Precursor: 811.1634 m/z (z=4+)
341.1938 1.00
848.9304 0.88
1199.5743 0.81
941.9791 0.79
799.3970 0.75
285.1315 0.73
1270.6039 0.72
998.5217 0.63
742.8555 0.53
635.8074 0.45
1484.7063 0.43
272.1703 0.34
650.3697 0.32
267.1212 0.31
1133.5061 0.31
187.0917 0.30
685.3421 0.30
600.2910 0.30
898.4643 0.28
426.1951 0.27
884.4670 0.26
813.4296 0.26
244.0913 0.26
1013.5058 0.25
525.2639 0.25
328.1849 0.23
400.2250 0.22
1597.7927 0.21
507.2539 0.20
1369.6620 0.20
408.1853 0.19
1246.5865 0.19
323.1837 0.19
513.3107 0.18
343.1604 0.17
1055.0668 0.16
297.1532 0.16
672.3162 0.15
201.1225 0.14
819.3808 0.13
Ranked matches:
1) ENVTVEFGEQILSVVIDVAGEEAYHLQPR: almost certain
PTMs: none; Elemental formula: C144H225N37O48; Intensity explained: 80%; Backbone bonds with an ion: 21 of 28; From protein: Protein SGT1 homolog B (SGT1B, Q9SUT5)
Labelled peaks: y2 = 272.17, y3 = 400.23, y4 = 513.31, y5 = 650.37, y6 = 813.43, y7 = 884.47, y8 = 1013.51, y8^2+ = 507.25, y10 = 1199.57, y10^2+ = 600.29, y11 = 1270.60, y11^2+ = 635.81, y12 = 1369.66, y12^2+ = 685.34, y13 = 1484.71, y13^2+ = 742.86, y14 = 1597.79, y14^2+ = 799.40, y15^2+ = 848.93, y16^2+ = 898.46, y17^2+ = 941.98, y18^2+ = 998.52, y19^2+ = 1055.07, b2 = 244.09, b3 = 343.16, b6 = 672.32, b7 = 819.38, b10 = 1133.51, b11 = 1246.59, b4-18 = 426.20, b5-18 = 525.26, internal-VT = 201.12, internal-VID = 328.18

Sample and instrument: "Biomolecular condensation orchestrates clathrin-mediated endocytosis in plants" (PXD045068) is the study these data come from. Origin (species): Arabidopsis thaliana. Conditions of this sample: strain: PSB-D; material: cell suspension culture. Proteins were digested with trypsin. Analysis was carried out on Q Exactive.